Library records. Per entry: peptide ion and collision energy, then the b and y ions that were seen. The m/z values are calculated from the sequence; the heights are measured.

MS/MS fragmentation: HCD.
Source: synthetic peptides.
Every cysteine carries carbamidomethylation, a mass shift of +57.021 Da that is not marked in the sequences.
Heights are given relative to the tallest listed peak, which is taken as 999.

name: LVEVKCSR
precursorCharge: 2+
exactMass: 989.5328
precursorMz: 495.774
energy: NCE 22
peakList:
  175.119: 11  # y1
  213.160: 529  # b2
  262.151: 16  # y2
  325.176: 68  # y5++
  342.202: 413  # b3
  389.697: 999  # y6++
  422.182: 285  # y3
  439.232: 484  # y7++
  441.271: 161  # b4
  550.277: 463  # y4
  569.366: 30  # b5
  649.345: 485  # y5
  729.396: 11  # b6
  778.388: 986  # y6
  877.456: 41  # y7

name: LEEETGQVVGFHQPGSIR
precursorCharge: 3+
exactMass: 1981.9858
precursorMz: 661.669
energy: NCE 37
peakList:
  175.119: 138  # y1
  243.134: 516  # b2
  265.158: 8  # y5++
  288.203: 28  # y2
  372.177: 78  # b3
  375.235: 35  # y3
  397.717: 113  # y7++
  432.257: 49  # y4
  499.762: 112  # y9++
  501.219: 25  # b4
  529.309: 999  # y5
  549.296: 163  # y10++
  598.830: 109  # y11++
  657.368: 311  # y6
  662.860: 11  # y12++
  691.370: 111  # y13++
  741.894: 79  # y14++
  794.427: 327  # y7
  806.416: 32  # y15++
  870.937: 27  # y16++
  941.495: 117  # y8
  998.517: 672  # y9
  1097.585: 465  # y10
  1196.653: 154  # y11
  1324.712: 20  # y12
  1381.734: 38  # y13
  1482.781: 8  # y14

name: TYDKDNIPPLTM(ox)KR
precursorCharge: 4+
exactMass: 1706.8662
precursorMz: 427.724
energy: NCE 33
peakList:
  175.119: 165  # y1
  225.628: 3  # y3++
  265.118: 73  # b2
  276.152: 24  # y4++
  286.834: 45  # y7+++
  303.214: 48  # y2
  332.694: 22  # y5++
  380.145: 32  # b3
  381.221: 565  # y6++
  425.701: 8  # b7++
  429.747: 999  # y7++
  443.583: 15  # y11+++
  450.249: 55  # y3
  481.926: 21  # y12+++
  508.240: 13  # b4
  522.753: 3  # b9++
  536.280: 8  # y13+++
  543.310: 4  # y9++
  551.297: 254  # y4
  600.824: 9  # y10++
  623.267: 46  # b5
  664.381: 144  # y5
  664.871: 6  # y11++
  737.310: 172  # b6
  761.434: 412  # y6
  850.394: 29  # b7
  858.487: 107  # y7

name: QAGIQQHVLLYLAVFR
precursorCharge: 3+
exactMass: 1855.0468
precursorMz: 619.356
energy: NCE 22
peakList:
  175.119: 102  # y1
  200.103: 201  # b2
  303.192: 87  # y5++
  322.187: 62  # y2
  384.724: 106  # y6++
  421.256: 336  # y3
  431.730: 166  # b8++
  441.266: 65  # y7++
  488.272: 246  # b9++
  492.293: 999  # y4
  544.814: 215  # b10++
  605.377: 677  # y5
  626.346: 182  # b11++
  679.901: 106  # y11++
  682.888: 77  # b12++
  743.930: 535  # y12++
  768.440: 803  # y6
  800.472: 78  # y13++
  828.983: 715  # y14++
  881.524: 490  # y7
  994.608: 299  # y8

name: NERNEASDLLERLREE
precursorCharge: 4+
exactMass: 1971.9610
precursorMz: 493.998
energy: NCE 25
peakList:
  148.060: 3  # y1
  200.601: 3  # b3++
  244.093: 21  # b2
  257.622: 7  # b4++
  322.143: 99  # b5++
  351.698: 10  # y5++
  353.205: 7  # y8+++
  357.662: 53  # b6++
  391.547: 5  # y9+++
  400.194: 14  # b3
  401.178: 11  # b7++
  416.220: 23  # y6++
  420.558: 42  # y10+++
  444.237: 14  # y11+++
  458.691: 5  # b8++
  472.762: 93  # y7++
  514.237: 21  # b4
  515.233: 6  # b9++
  529.304: 158  # y8++
  546.288: 3  # y4
  577.299: 160  # y14+++
  586.817: 243  # y9++
  620.313: 150  # y15+++
  630.333: 999  # y10++
  643.279: 80  # b5
  665.852: 180  # y11++
  714.317: 21  # b6
  730.373: 13  # y12++
  787.394: 2  # y13++
  916.375: 4  # b8

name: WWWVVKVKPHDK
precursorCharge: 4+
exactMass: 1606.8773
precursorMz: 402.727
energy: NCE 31
peakList:
  147.113: 300  # y1
  166.089: 22  # y4+++
  248.629: 96  # y4++
  262.140: 230  # y2
  312.677: 39  # y5++
  317.531: 51  # y8+++
  362.211: 91  # y6++
  373.166: 134  # b2
  399.199: 229  # y3
  412.580: 48  # y10+++
  426.259: 497  # y7++
  474.607: 31  # y11+++
  475.793: 360  # y8++
  487.931: 95  # b11+++
  496.251: 999  # y4
  525.327: 400  # y9++
  559.245: 20  # b3
  618.367: 454  # y10++
  624.346: 322  # y5
  723.415: 397  # y6
  851.510: 205  # y7
  950.578: 84  # y8
  1049.647: 26  # y9

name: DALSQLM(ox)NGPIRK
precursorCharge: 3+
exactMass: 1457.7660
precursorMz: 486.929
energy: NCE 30
peakList:
  147.113: 180  # y1
  187.071: 470  # b2
  300.155: 104  # b3
  303.214: 81  # y2
  387.187: 77  # b4
  416.229: 78  # y7++
  472.771: 219  # y8++
  513.351: 72  # y4
  536.800: 158  # y9++
  570.372: 156  # y5
  580.316: 999  # y10++
  636.858: 469  # y11++
  672.377: 24  # y12++
  684.415: 202  # y6
  831.451: 156  # y7
  944.535: 175  # y8

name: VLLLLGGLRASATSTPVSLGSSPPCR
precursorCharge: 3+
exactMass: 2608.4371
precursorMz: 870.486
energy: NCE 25
peakList:
  175.119: 98  # y1
  213.160: 244  # b2
  326.244: 328  # b3
  432.202: 71  # y3
  439.328: 263  # b4
  529.255: 823  # y4
  530.266: 184  # y10++
  552.412: 225  # b5
  578.793: 529  # y11++
  616.287: 252  # y5
  633.401: 114  # b13++
  703.319: 277  # y6
  760.341: 999  # y7
  873.425: 228  # y8
  960.457: 442  # y9
  972.502: 70  # y19++
  1001.013: 97  # y20++
  1029.523: 324  # y21++
  1059.525: 120  # y10
  1086.066: 203  # y22++
  1156.578: 679  # y11
  1453.874: 522  # b15

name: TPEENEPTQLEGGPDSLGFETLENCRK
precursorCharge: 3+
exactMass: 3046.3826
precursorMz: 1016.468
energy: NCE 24
peakList:
  147.113: 11  # y1
  199.108: 105  # b2
  303.214: 11  # y2
  328.150: 90  # b3
  457.193: 134  # b4
  460.735: 51  # y7++
  463.245: 17  # y3
  525.256: 43  # y8++
  571.236: 103  # b5
  577.287: 79  # y4
  598.790: 43  # y9++
  627.301: 128  # y10++
  683.843: 54  # y11++
  700.278: 481  # b6
  706.330: 77  # y5
  727.359: 180  # y12++
  797.331: 14  # b7
  819.414: 38  # y6
  833.399: 106  # y14++
  861.909: 82  # y15++
  890.420: 290  # y16++
  898.379: 41  # b8
  920.462: 76  # y7
  954.941: 200  # y17++
  1011.483: 541  # y18++
  1026.438: 85  # b9
  1049.504: 72  # y8
  1075.513: 48  # y19++
  1126.037: 28  # y20++
  1139.521: 59  # b10
  1174.563: 999  # y21++
  1196.573: 36  # y9
  1239.084: 148  # y22++
  1253.594: 145  # y10
  1268.564: 95  # b11
  1296.106: 219  # y23++
  1325.586: 29  # b12
  1360.627: 125  # y24++
  1366.678: 24  # y11
  1382.607: 50  # b13
  1425.148: 97  # y25++
  1451.146: 15  # b26++
  1453.710: 23  # y12
  1594.687: 29  # b15
  1665.790: 22  # y14
  1681.719: 10  # b16
  1779.833: 26  # y16

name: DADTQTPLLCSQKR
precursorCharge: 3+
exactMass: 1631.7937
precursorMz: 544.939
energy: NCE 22
peakList:
  175.119: 6  # y1
  187.071: 350  # b2
  259.656: 2  # y4++
  302.098: 171  # b3
  303.214: 2  # y2
  339.671: 7  # y5++
  396.213: 8  # y6++
  403.146: 107  # b4
  452.755: 5  # y7++
  501.282: 211  # y8++
  518.305: 6  # y4
  531.205: 27  # b5
  551.805: 435  # y9++
  615.835: 317  # y10++
  632.252: 19  # b6
  666.359: 470  # y11++
  678.335: 19  # y5
  723.872: 999  # y12++
  759.391: 10  # y13++
  791.419: 10  # y6
  842.389: 2  # b8
  904.503: 3  # y7
  1001.556: 28  # y8
  1102.604: 5  # y9